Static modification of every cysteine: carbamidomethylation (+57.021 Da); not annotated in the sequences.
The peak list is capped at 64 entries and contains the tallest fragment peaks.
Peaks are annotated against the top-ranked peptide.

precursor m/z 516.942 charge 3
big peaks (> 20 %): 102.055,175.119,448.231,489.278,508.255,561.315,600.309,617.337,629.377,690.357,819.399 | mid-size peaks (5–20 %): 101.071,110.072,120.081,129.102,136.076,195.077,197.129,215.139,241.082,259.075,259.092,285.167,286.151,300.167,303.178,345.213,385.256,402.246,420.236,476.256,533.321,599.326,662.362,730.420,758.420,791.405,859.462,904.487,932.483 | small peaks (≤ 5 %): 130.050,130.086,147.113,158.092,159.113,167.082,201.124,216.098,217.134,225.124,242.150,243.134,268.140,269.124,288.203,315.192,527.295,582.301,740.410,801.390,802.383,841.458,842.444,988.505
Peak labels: b6 at 819.399 | y4 at 489.278 | y5 at 617.337 | b5 at 690.357 | b4 at 561.315 | y1 at 175.119 | b3 at 448.231 | immonium E at 102.055 | y5-NH3 at 600.309 | a6 at 791.405 | y6 at 730.420 | y2 at 303.178 | b7 at 932.483 | y3 at 402.246 | y5-H2O^2+ at 300.167 | y5-H2O at 599.326 | immonium Y at 136.076 | y2-NH3 at 286.151 | immonium Q at 101.071 | b2 at 285.167 | a4 at 533.321 | int LE-CO at 215.139 | y7 at 859.462 | a5 at 662.362 | a7 at 904.487 | int EE at 259.092 | int EE-H2O at 241.082 | a3 at 420.236 | y7-H2O at 841.458 | int LQ at 242.150 | y8 at 988.505 | int LE at 243.134 | y1-NH3 at 158.092 | b6-H2O at 801.390 | int LE-H2O at 225.124 | b2-NH3 at 268.140 | y7-NH3 at 842.444 | int QS at 216.098
Putative IDs: {"RQYLEELQSVQR": "99%"}
Monoisotopic mass: 1547.8056 Da | Backbone bonds with an ion: 10 of 11 | Protein match: Myosin phosphatase Rho-interacting protein (MPRIP, Q6WCQ1) | Stretches of unproven order: R1-Q2

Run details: Species: Homo sapiens. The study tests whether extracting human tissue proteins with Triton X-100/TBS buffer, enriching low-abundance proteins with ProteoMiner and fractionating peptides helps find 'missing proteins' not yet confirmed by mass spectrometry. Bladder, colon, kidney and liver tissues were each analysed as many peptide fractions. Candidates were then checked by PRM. Conditions of this sample: material: kidney tissue; method: LC-MS/MS, Q Exactive HF. The proteins were cleaved with trypsin. Fragmentation type: HCD.